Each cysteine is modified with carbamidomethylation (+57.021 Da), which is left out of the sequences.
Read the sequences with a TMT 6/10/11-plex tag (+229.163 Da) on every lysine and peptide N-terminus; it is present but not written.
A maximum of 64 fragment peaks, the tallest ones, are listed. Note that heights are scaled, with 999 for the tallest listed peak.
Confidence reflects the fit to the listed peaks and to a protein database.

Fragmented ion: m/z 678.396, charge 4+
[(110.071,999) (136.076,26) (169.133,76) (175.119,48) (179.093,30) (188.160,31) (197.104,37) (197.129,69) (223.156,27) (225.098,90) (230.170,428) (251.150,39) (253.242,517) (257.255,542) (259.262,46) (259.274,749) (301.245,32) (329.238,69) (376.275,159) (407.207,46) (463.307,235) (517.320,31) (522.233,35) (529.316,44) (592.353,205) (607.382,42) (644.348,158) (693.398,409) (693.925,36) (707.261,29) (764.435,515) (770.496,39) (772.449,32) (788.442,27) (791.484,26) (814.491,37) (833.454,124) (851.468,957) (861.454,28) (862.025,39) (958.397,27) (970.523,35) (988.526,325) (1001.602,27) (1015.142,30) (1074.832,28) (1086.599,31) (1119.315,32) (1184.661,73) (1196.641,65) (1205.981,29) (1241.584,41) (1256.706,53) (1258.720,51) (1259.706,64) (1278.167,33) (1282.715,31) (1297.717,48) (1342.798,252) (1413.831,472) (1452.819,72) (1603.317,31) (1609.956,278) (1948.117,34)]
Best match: VAEDKIVEAPVLHSATESK
Match confidence: very high
PTMs: only the fixed ones | Formula: C112[13C]12H207N26[15N]3O37 | Calculated monoisotopic mass: 2709.5521 Da | Intensity explained: 66% | Bond coverage: 15 of 18 | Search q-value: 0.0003 | Protein match: Poly [ADP-ribose] polymerase (MGAL_10B032600, A0A8B6CYA7) | Residues: 699-717 | Organism: Mytilus galloprovincialis | Neutral mass: 2709.555 Da | Residues the ladder does not order: A2-E3, I6-V7, P10-V11
Ions assigned:
- 110.071: imm(H)
- 169.133: int PV-CO
- 197.104: int HS-CO
- 197.129: int PV
- 223.156: int LH-CO
- 225.098: int HS
- 230.170: tag ion
- 251.150: int LH
- 301.245: a1
- 329.238: b1
- 376.275: y1
- 463.307: y2
- 529.316: b3
- 592.353: y3
- 607.382: b7^2+
- 644.348: b4
- 693.398: y4
- 764.435: y5
- 833.454: y6-H2O
- 851.468: y6
- 862.025: b12^2+
- 970.523: y7-H2O
- 988.526: y7
- 1001.602: b5
- 1342.798: b8
- 1413.831: b9
- 1609.956: b11

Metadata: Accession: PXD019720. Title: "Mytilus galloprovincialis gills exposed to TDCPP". The sample was sourced from Mytilus galloprovincialis. Recorded for this sample: run type: fraction series; material: gills; mixed conditions: control, solvent control (acetone) and TDCPP 10 µg/L at 7 and 28 days; extract: high pH reversed-phase peptide fraction; fraction: fraction 4. Enzyme used for proteolysis: trypsin. MS instrument: LTQ Orbitrap Elite.